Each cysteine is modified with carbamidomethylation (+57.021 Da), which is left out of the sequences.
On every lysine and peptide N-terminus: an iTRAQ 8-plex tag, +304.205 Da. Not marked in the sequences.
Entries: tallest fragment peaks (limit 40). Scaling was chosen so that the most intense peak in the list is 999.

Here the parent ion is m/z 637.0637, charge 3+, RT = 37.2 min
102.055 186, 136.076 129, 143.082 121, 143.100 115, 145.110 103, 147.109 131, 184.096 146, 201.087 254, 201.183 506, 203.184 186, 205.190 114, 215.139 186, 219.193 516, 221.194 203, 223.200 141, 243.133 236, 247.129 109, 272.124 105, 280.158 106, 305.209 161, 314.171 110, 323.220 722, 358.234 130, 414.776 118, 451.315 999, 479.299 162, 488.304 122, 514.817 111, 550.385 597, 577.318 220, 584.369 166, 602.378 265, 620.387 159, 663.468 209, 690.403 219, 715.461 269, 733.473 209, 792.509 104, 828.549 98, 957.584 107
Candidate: TLTLLEAAELVK (confidence 99%)
Modifications: only the fixed ones; Molecular formula: C73[13C]14H153N19[15N]2O25; Theoretical neutral mass: 1908.1757 Da; Bond coverage: 6 of 11; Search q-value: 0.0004; Protein: Large ribosomal subunit protein bL12 (rplL, B3DFA3); Position in protein: 13-24; Species: Microcystis aeruginosa; Order not shown by the fragments: T1-T3, L5-A8
Identified fragments: 451.32: y1+; 550.39: y2+; 715.46: b4-H2O+; 602.38: b3-H2O+; 733.47: b4+; 663.47: y3+; 102.06: imm E; 305.21: cleaved tag; 620.39: b3+; 314.17: internal LEA; 957.58: b6-H2O+; 272.12: internal EAA; 792.51: y4+; 828.55: b5-H2O+

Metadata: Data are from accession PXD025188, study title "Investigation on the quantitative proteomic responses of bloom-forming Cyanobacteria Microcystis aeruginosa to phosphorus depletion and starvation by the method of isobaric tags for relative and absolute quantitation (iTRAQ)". The biological source of the sample is Microcystis aeruginosa. Sample conditions: strain: FACHB-905; material: cells; medium: BG-11 with varied phosphorus; time: 7 days; mixed conditions: phosphorus 5.4 mg/L (2 replicates), 0.054 mg/L (3 replicates), 0 mg/L (3 replicates); fraction: SCX fraction 5. The protease here was trypsin. Instrument used: Q Exactive HF. Fragmentation used: HCD.